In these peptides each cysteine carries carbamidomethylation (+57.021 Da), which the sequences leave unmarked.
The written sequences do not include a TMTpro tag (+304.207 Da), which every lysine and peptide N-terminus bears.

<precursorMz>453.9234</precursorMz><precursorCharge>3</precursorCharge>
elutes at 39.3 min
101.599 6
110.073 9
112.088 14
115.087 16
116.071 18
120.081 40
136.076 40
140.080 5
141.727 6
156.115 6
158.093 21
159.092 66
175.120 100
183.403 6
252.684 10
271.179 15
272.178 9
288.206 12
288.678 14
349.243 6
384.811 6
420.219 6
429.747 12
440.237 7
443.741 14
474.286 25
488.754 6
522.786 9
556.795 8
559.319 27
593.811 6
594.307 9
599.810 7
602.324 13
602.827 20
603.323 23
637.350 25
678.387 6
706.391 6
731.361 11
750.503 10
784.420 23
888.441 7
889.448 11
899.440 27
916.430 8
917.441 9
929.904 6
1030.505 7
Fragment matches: 112.088 -> imm(R-17), 120.081 -> imm(F), 136.076 -> imm(Y), 158.093 -> y1-17, 159.092 -> imm(W), 175.120 -> y1, 271.179 -> y2-17, 288.206 -> y2, 288.678 -> b2^2, 443.741 -> b4^2, 474.286 -> y3, 559.319 -> b2-17, 637.350 -> y4, 706.391 -> b3-17, 784.420 -> y5, 899.440 -> y6
Rank 1: RDFYWLR
Match confidence: firm
Modifications: only the fixed ones
Molecular formula: C59[13C]7H95N15[15N]2O14
Theoretical neutral mass: 1358.7420 Da
Intensity explained: 61%
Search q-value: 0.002
Observed mass: 1358.748 Da

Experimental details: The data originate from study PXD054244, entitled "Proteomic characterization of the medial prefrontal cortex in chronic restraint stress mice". The sample was sourced from Mus musculus. Sample conditions: material: medial prefrontal cortex. Peptides were produced with trypsin as the protease. Note that the instrument was Orbitrap Fusion Lumos.